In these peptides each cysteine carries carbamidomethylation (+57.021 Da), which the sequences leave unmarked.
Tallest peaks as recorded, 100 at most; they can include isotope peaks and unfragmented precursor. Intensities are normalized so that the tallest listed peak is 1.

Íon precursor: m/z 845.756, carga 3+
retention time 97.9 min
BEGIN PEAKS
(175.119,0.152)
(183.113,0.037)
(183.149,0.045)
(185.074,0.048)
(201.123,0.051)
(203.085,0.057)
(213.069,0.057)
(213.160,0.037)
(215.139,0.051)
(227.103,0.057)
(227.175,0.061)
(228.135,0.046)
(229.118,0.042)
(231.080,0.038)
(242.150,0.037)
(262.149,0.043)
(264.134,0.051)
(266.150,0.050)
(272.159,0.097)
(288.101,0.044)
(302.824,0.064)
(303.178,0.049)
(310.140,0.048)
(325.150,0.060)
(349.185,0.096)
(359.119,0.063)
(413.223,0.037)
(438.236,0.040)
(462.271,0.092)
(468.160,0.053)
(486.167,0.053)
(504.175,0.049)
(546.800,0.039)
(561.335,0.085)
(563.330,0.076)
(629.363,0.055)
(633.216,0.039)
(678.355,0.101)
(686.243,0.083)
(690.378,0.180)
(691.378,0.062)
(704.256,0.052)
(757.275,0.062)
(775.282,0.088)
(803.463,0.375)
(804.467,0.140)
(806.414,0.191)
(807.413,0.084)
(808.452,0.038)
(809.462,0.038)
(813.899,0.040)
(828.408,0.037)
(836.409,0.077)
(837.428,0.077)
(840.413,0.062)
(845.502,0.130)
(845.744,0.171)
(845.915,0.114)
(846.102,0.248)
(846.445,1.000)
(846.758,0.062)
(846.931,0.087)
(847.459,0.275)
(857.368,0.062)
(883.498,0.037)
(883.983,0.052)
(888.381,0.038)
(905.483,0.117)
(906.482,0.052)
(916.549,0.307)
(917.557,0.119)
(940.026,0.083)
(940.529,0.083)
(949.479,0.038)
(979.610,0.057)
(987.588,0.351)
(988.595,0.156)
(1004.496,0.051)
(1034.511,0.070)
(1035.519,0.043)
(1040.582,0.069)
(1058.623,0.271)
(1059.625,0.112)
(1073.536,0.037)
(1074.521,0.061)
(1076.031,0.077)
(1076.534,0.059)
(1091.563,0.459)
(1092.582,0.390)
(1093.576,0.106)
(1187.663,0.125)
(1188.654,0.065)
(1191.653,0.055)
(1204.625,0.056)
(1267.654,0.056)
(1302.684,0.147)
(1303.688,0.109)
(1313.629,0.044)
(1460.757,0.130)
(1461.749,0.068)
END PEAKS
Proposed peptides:
- TGILMLNM(ox)GGPETLGEVQDFLQR (80%)
- TGILM(ox)LNMGGPETLGEVQDFLQR (15%)
The site of the modification is ambiguous.
Precursor neutral mass: 2534.246 Da
Matched peaks under the best match: y1 +R (175.119); y2 +Q (303.178); y4 +FL (563.330); y5 +D (678.355); y6 +Q (806.414); y7 +V (905.483); y8 +E (1034.511); y9 +G (1091.563); y10 +L (1204.625); y19²⁺ (1076.031); b3 +TGI (272.159); b6 +LML (629.363); b10 (1004.496); y9-H2O (1073.536); y9-NH3 (1074.521); b13-H2O (1313.629); y6 iso1 (807.413); y7 iso1 (906.482); y8 iso1 (1035.519); y19²⁺ iso1 (1076.534)

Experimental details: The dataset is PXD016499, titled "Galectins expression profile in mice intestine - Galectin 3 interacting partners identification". The biological source of the sample is Mus musculus. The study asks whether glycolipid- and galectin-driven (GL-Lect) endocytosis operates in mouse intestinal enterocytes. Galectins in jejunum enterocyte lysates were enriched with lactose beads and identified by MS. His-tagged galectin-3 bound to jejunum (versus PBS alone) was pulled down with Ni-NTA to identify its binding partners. The sample was digested using trypsin. Fragmentation by HCD.